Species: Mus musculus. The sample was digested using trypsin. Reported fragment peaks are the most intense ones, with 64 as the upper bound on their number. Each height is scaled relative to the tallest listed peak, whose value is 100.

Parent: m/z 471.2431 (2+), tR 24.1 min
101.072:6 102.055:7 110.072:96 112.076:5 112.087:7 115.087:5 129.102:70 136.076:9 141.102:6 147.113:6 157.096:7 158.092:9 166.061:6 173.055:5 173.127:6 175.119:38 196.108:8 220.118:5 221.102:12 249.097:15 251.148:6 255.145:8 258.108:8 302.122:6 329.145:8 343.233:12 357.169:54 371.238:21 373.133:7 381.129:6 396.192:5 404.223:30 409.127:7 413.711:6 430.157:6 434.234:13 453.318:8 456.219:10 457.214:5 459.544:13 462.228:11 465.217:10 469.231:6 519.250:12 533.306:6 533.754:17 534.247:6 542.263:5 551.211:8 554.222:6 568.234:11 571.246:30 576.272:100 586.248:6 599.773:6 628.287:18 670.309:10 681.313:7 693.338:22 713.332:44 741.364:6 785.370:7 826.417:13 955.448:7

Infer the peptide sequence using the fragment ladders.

The precursor has m/z 471.2431 and charge 2+, which gives a neutral mass of 940.472 Da.

y ladder (C-terminus first), start = water + proton (19.018):
y1 175.119: +156.101 = R
y3 371.238: +196.119 = a gap (could be P + V, in either order)
y(n) 785.370: +414.132 = an unread stretch
From the end of the y ladder to the whole peptide (MH+): 156.11 = R

b series from the N-terminal end, starting value H+ (1.007):
b(n) 456.219: +455.212 = an unread stretch
b(n) 571.246: +115.027 = D
b(n) 670.309: +99.063 = V
The gap from the last b ion to the whole peptide (MH+, less water) is 253.16, which corresponds to a gap (could be P + R, in either order)

Joining the ladders at b 456.219 and y 785.370: 299.10 = an unread stretch
Joining the ladders at b 670.309 and y 175.119: 97.06 = P

Sequence with mass gaps: R[gap 299.10]DVPR.

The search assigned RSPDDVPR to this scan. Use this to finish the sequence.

SPD weighs 299.112, for the gap of 299.10.
Whole peptide: calculated 940.473 Da, measured 940.472.

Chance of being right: 0.98
Peak labels:
ion	m/z
y1	175.119
y3	371.238
y7	785.370
b4	456.219
b5	571.246
b6	670.309
y1-NH3	158.092
y2-NH3	255.145
y4-NH3	469.231
y6-NH3	681.313
b5-NH3	554.222
immonium R-NH3	112.087